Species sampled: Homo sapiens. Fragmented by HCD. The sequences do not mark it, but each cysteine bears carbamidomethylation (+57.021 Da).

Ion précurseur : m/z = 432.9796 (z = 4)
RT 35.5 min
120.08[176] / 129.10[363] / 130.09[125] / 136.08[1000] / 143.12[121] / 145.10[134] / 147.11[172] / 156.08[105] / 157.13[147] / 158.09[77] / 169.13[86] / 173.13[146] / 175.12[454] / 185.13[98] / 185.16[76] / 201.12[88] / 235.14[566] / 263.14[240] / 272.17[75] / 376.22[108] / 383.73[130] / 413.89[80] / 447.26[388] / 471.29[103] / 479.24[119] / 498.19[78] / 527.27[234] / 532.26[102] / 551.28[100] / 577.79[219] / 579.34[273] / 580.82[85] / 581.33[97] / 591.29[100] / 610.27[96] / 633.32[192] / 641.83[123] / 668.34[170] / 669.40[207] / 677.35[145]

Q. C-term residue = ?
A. R, arginine.

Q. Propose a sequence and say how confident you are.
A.
* YVLAQTCGTRPGLHR	99%

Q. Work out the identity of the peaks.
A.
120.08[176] ? / 129.10[363] ? / 130.09[125] ? / 136.08[1000] imm(Y) / 143.12[121] ? / 145.10[134] ? / 147.11[172] ? / 156.08[105] ? / 157.13[147] LA-CO internal / 158.09[77] y1-NH3 / 169.13[86] ? / 173.13[146] ? / 175.12[454] y1 / 185.13[98] LA internal / 185.16[76] ? / 201.12[88] ? / 235.14[566] a2 / 263.14[240] b2 / 272.17[75] ? / 376.22[108] b3 / 383.73[130] ? / 413.89[80] ? / 447.26[388] b4 / 471.29[103] ? / 479.24[119] ? / 498.19[78] ? / 527.27[234] y9^2+ / 532.26[102] ? / 551.28[100] ? / 577.79[219] y10^2+ / 579.34[273] y5 / 580.82[85] ? / 581.33[97] ? / 591.29[100] ? / 610.27[96] ? / 633.32[192] y11-NH3^2+ / 641.83[123] y11^2+ / 668.34[170] y12-H2O^2+ / 669.40[207] ? / 677.35[145] y12^2+

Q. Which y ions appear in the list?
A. y1, y5, y9, y10, y11 and y12.

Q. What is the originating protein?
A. IgGFc-binding protein (FCGBP, Q9Y6R7), residues 1276 to 1290.

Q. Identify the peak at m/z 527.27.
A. The ion observed at m/z 527.27 is y9^2+. It represents the last 9 residues (CGTRPGLHR), charge 2+.